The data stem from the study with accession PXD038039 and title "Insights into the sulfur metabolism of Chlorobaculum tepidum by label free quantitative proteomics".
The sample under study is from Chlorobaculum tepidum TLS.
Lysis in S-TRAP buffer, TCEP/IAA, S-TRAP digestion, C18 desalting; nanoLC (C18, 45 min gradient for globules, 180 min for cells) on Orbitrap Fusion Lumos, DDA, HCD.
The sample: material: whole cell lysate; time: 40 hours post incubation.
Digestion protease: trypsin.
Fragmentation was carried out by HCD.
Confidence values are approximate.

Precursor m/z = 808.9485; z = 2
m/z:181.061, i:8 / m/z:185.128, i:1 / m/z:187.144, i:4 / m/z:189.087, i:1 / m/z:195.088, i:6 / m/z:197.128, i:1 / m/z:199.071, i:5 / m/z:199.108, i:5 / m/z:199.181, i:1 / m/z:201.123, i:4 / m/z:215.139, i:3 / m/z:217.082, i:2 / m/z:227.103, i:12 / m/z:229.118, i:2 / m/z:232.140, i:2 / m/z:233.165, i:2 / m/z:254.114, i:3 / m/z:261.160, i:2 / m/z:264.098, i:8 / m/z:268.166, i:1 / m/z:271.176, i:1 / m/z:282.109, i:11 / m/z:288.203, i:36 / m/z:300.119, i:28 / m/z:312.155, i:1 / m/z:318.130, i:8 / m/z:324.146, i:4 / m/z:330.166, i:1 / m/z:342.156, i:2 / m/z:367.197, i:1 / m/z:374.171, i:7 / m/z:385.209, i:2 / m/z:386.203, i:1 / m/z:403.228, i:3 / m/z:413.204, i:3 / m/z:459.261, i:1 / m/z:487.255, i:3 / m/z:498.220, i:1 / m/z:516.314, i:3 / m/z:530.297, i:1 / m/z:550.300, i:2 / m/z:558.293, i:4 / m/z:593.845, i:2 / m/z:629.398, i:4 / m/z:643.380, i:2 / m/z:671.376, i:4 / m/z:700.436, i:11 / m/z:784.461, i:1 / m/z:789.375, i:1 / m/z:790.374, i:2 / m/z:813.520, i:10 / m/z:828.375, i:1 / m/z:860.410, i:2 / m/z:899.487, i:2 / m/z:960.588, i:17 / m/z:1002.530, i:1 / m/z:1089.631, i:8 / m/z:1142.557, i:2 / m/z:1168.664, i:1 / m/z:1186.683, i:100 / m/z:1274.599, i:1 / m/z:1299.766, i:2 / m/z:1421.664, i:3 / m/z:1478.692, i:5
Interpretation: ESTLPEFLALLDIR
Estimated confidence: 0.99
Elemental formula: C74H121N17O23 | Calculated mass: 1615.8821 Da | Organism: Chlorobaculum tepidum | Residues whose order the peaks leave open: E1-S2, I13-R14
Peak annotations:
m/z:181.061, i:8, ion:? / m/z:185.128, i:1, ion:internal LA / m/z:187.144, i:4, ion:internal TL-CO / m/z:189.087, i:1, ion:a2 / m/z:195.088, i:6, ion:? / m/z:197.128, i:1, ion:internal TL-H2O / m/z:199.071, i:5, ion:b2-H2O / m/z:199.108, i:5, ion:internal PE-CO / m/z:199.181, i:1, ion:? / m/z:201.123, i:4, ion:internal LD-CO / m/z:215.139, i:3, ion:internal TL / m/z:217.082, i:2, ion:b2 / m/z:227.103, i:12, ion:internal PE / m/z:229.118, i:2, ion:internal LD / m/z:232.140, i:2, ion:? / m/z:233.165, i:2, ion:internal FL-CO / m/z:254.114, i:3, ion:? / m/z:261.160, i:2, ion:internal FL / m/z:264.098, i:8, ion:? / m/z:268.166, i:1, ion:? / m/z:271.176, i:1, ion:y2-NH3 / m/z:282.109, i:11, ion:? / m/z:288.203, i:36, ion:y2 / m/z:300.119, i:28, ion:b3-H2O / m/z:312.155, i:1, ion:? / m/z:318.130, i:8, ion:b3 / m/z:324.146, i:4, ion:? / m/z:330.166, i:1, ion:? / m/z:342.156, i:2, ion:? / m/z:367.197, i:1, ion:? / m/z:374.171, i:7, ion:internal PEF / m/z:385.209, i:2, ion:? / m/z:386.203, i:1, ion:y3-NH3 / m/z:403.228, i:3, ion:y3 / m/z:413.204, i:3, ion:b4-H2O / m/z:459.261, i:1, ion:? / m/z:487.255, i:3, ion:internal LPEF / m/z:498.220, i:1, ion:? / m/z:516.314, i:3, ion:y4 / m/z:530.297, i:1, ion:? / m/z:550.300, i:2, ion:? / m/z:558.293, i:4, ion:internal PEFLA / m/z:593.845, i:2, ion:y10++ / m/z:629.398, i:4, ion:y5 / m/z:643.380, i:2, ion:? / m/z:671.376, i:4, ion:internal PEFLAL / m/z:700.436, i:11, ion:y6 / m/z:784.461, i:1, ion:? / m/z:789.375, i:1, ion:? / m/z:790.374, i:2, ion:? / m/z:813.520, i:10, ion:y7 / m/z:828.375, i:1, ion:? / m/z:860.410, i:2, ion:? / m/z:899.487, i:2, ion:? / m/z:960.588, i:17, ion:y8 / m/z:1002.530, i:1, ion:? / m/z:1089.631, i:8, ion:y9 / m/z:1142.557, i:2, ion:? / m/z:1168.664, i:1, ion:y10-H2O / m/z:1186.683, i:100, ion:y10 / m/z:1274.599, i:1, ion:? / m/z:1299.766, i:2, ion:y11 / m/z:1421.664, i:3, ion:? / m/z:1478.692, i:5, ion:?